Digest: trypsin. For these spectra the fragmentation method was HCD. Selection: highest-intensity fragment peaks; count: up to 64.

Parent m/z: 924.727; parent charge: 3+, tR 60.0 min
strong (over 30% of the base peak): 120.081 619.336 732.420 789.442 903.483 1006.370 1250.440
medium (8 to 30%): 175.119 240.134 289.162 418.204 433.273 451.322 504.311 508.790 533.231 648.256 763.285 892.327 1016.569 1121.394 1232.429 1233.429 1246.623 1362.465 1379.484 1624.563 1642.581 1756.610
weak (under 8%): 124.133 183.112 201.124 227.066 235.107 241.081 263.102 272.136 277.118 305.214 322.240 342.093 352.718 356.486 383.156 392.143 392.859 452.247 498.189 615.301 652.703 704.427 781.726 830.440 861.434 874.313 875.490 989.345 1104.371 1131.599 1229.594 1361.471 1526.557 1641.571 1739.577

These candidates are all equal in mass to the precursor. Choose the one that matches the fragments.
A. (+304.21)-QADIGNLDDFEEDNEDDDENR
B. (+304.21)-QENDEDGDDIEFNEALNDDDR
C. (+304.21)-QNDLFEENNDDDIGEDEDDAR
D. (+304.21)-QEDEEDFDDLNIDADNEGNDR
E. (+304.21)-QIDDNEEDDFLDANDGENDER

A, that is, (+304.21)-QADIGNLDDFEEDNEDDDENR.

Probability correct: 99%
Assignments: 619.336 b3, 732.420 b4, 903.483 b6, 120.081 immonium F, 1250.440 y10, 789.442 b5, 1006.370 y8, 1121.394 y9, 1246.623 b9, 533.231 y4, 763.285 y6, 433.273 b1, 648.256 y5, 418.204 y3, 1379.484 y11, 504.311 b2, 892.327 y7, 175.119 y1, 289.162 y2, 1233.429 y10-H2O M+1, 1756.610 y14, 1016.569 b7, 1362.465 y11-NH3, 1232.429 y10-H2O, 1642.581 y13 M+1, 1624.563 y13-NH3, 1131.599 b8, 1104.371 y9-NH3, 1526.557 y12, 235.107 int. DF-CO, 989.345 y8-NH3, 874.313 y7-H2O, 1361.471 y11-H2O, 263.102 int. DF, 1229.594 b9-NH3, 392.143 int. DFE, 704.427 a4, 277.118 int. FE, 875.490 a6, 1641.571 y13, 1739.577 y14-NH3, 272.136 y2-NH3, 305.214 intact tag